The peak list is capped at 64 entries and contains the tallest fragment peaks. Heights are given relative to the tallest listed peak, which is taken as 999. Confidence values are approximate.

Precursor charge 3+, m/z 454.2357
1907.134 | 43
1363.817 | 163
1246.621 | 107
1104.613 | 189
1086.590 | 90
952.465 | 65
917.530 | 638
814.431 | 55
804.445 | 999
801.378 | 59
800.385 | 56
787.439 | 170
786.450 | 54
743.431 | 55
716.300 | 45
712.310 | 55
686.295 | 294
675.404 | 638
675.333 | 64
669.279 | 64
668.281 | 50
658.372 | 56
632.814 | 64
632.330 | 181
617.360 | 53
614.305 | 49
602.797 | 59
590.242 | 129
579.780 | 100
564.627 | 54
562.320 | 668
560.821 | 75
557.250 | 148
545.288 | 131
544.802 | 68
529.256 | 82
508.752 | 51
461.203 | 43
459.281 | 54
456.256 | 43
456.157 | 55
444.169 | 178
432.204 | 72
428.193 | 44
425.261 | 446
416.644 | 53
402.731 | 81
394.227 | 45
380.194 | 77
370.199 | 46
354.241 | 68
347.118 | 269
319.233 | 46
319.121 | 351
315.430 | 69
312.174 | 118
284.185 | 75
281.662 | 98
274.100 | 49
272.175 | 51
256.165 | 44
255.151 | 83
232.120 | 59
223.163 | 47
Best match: PC[Carbamidomethyl]WIEIHLHR, probability 99%
PTMs: carbamidomethylation on C2
Chemical formula: C62H93N19O14S
Theoretical neutral mass: 1359.6870 Da
Precursor error: -1.3 ppm
Cleavages seen: 6 of 9
Species: Mus musculus
Measured neutral mass: 1359.685 Da
Residues the ladder does not order: P1-W3, H9-R10
What each peak is: 281.662 y4^2; 312.174 y2; 319.121 int(C[Carbamidomethyl]W-28); 347.118 int(C[Carbamidomethyl]W); 380.194 int(EIH); 402.731 y6^2; 425.261 y3; 444.169 b3; 529.256 a4; 545.288 y4-17; 557.250 b4; 562.320 y4; 658.372 y5-17; 668.281 b5-18; 675.404 y5; 686.295 b5; 804.445 y6; 917.530 y7; 1086.590 y8-17; 1246.621 y9-17

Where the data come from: Organism of origin: Mus musculus. Sample details: treatment: proximity-dependent biotinylation of Lima1 interactors; extract: anti-biotin antibody enrichment of biotinylated peptides. Digest: trypsin. The experiment used timsTOF Pro as its mass spectrometer. Fragment m/z values are singly charged equivalents where a charge could be assigned, and as recorded otherwise.